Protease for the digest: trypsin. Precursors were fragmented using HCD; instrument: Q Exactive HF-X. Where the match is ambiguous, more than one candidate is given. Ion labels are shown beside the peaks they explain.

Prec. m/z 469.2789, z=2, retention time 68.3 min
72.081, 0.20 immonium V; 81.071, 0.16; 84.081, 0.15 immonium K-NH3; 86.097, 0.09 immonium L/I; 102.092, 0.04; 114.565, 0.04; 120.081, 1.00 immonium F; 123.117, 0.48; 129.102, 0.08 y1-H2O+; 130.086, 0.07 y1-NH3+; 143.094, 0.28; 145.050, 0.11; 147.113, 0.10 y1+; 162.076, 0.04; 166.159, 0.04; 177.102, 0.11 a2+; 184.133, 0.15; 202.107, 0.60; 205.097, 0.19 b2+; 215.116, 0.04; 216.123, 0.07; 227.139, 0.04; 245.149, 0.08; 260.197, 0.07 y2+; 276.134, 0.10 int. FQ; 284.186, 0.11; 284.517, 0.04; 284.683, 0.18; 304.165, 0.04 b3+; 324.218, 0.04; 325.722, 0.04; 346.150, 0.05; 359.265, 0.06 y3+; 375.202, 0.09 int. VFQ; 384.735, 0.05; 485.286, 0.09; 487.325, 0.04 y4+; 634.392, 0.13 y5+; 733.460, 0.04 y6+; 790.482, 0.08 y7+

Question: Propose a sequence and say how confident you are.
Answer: FGVFQVLK (high, 99%)

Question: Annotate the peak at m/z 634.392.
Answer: It is y5+ at m/z 634.392: the last 5 residues (FQVLK), charge 1+.

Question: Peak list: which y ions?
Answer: y1, y2, y3, y4, y5, y6 and y7.